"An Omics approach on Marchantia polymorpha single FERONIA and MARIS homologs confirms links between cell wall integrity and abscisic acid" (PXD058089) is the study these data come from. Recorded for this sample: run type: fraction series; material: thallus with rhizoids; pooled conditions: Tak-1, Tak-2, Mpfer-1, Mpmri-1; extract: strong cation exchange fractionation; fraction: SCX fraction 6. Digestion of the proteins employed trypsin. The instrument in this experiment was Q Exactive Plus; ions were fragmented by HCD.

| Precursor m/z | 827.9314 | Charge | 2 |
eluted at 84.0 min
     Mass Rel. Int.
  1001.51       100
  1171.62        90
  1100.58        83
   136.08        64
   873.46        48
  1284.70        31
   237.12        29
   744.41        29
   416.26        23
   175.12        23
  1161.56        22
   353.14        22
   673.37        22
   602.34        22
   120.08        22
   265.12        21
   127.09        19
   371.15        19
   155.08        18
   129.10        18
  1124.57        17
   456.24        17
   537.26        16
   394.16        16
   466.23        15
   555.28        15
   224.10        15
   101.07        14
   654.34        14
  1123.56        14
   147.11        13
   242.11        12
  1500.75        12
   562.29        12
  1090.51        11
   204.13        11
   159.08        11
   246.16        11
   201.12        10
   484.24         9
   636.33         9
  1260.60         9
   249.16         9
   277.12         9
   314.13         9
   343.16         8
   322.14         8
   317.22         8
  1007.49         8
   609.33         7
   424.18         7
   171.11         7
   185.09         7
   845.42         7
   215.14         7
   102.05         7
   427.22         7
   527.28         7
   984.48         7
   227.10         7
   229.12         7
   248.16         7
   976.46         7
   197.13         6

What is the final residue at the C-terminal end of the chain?
Arginine (R).

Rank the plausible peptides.
GPSELAVQEAAWGLAR
Match confidence: almost certain

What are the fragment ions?
m/z 175.12: y1
m/z 246.16: y2
m/z 416.26: y4
m/z 602.34: y5
m/z 673.37: y6
m/z 744.41: y7
m/z 873.46: y8
m/z 1001.51: y9
m/z 1100.58: y10
m/z 1171.62: y11
m/z 1284.70: y12
m/z 155.08: b2
m/z 242.11: b3
m/z 371.15: b4
m/z 484.24: b5
m/z 555.28: b6
m/z 654.34: b7
m/z 984.48: y9-NH3
m/z 224.10: b3-H2O
m/z 353.14: b4-H2O
m/z 466.23: b5-H2O
m/z 537.26: b6-H2O
m/z 636.33: b7-H2O
m/z 127.09: a2
m/z 343.16: a4
m/z 456.24: a5
m/z 527.28: a6
m/z 171.11: internal AV
m/z 185.09: internal PS
m/z 314.13: internal PSE
m/z 427.22: internal PSEL
m/z 101.07: immonium Q
m/z 102.05: immonium E

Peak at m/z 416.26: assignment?
The ion y4 gives the peak at m/z 416.26; it corresponds to the last 4 residues (GLAR), charge 1+.

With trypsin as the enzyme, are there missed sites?
None.

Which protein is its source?
Fructose-bisphosphate aldolase (AXG93_3457s1020, A0A176VZC8), residues 193 to 208; the same sequence is also encoded elsewhere (other genes: 2).

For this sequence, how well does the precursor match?
The mass error is +0.5 ppm, as the calculated m/z is 827.9310.